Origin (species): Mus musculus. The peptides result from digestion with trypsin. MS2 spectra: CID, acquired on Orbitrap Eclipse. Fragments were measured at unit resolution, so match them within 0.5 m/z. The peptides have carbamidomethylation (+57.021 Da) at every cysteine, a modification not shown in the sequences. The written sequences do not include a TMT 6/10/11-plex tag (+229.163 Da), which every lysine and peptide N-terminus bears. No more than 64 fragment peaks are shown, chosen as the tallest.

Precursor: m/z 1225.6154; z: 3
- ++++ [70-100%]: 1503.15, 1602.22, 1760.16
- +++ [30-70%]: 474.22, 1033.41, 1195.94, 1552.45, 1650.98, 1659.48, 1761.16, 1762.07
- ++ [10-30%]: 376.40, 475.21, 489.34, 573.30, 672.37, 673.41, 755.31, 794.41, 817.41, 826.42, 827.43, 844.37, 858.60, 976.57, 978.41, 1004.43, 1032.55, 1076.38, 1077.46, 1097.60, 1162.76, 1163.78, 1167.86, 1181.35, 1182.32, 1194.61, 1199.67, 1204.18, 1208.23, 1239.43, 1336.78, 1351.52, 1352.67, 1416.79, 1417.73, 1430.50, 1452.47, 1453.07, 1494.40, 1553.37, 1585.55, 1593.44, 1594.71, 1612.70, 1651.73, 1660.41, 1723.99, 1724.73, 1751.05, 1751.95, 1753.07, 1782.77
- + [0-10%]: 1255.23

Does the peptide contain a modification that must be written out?
Negative.

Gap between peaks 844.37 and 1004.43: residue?
The match is cysteine (C) with carbamidomethylation: gap 160.06, residue mass 160.03.

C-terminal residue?
Lysine [K].

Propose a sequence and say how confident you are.
EDVVTACYALMELGIQECTRCEQSLLK, 99%

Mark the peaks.
376.40 is y1 | 489.34 is y2 | 817.41 is y5 | 1032.55 is y15²⁺ | 1162.76 is y17²⁺ | 474.22 is b2 | 573.30 is b3 | 672.37 is b4 | 844.37 is b6 | 1004.43 is b7 | 1351.52 is b10 | 1724.73 is b13 | 1076.38 is b17²⁺ | 755.31 is b5-H2O | 826.42 is b6-H2O | 475.21 is b2 isotope | 673.41 is b4 isotope

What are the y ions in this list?
y1, y2, y5, y15 and y17.

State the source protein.
Neurochondrin (Ncdn, Q9Z0E0), residues 331 to 357.

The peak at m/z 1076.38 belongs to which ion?
The ion b17²⁺ gives the peak at m/z 1076.38; it corresponds to the first 17 residues (EDVVTACYALMELGIQE), charge 2+.